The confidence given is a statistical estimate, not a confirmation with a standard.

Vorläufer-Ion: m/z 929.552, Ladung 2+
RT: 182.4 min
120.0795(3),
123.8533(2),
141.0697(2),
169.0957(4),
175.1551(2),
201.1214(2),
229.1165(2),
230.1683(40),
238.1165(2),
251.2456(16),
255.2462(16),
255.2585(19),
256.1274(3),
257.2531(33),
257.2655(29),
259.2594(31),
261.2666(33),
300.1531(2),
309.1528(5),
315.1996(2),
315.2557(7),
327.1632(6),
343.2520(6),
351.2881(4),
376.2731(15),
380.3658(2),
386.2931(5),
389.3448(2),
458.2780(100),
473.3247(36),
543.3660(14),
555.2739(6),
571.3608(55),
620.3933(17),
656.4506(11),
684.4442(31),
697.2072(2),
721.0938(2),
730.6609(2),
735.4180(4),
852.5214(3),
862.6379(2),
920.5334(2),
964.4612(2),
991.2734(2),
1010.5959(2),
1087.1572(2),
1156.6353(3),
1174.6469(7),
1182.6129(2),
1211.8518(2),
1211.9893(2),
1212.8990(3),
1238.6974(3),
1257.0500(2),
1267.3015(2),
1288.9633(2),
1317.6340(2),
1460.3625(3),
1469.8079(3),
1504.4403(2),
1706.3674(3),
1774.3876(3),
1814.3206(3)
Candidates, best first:
  (tmt)-LDLIPASALDFPK(tmt)	99%
Elemental formula: C82[13C]8H146N16[15N]2O23
Bonds covered: 9 of 12
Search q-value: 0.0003
From protein: Methyltransferase type 11 domain-containing protein (MGAL_10B049670, A0A8B6H7Z8)
Location: 67-79
Neutral mass: 1857.089 Da
Stretches of unproven order: P5-A8
Annotation: imm(F) = 120.0795 | internal PA = 169.0957 | internal DL-CO = 201.1214 | internal DL = 229.1165 | cleaved tag = 230.1683 | internal PAS-H2O = 238.1165 | internal PAS = 256.1274 | internal ALD = 300.1531 | a1 = 315.2557 | internal PASA = 327.1632 | b1 = 343.2520 | y1 = 376.2731 | b2 = 458.2780 | y2 = 473.3247 | a3 = 543.3660 | internal PASALD = 555.2739 | b3 = 571.3608 | y3 = 620.3933 | a4 = 656.4506 | b4 = 684.4442 | y4 = 735.4180 | b8 = 1010.5959 | y9 = 1174.6469

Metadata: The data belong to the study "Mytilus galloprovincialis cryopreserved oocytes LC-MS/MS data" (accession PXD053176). This sample is of Mytilus galloprovincialis origin. The proteins had been digested by trypsin. Instrument used: LTQ Orbitrap Elite.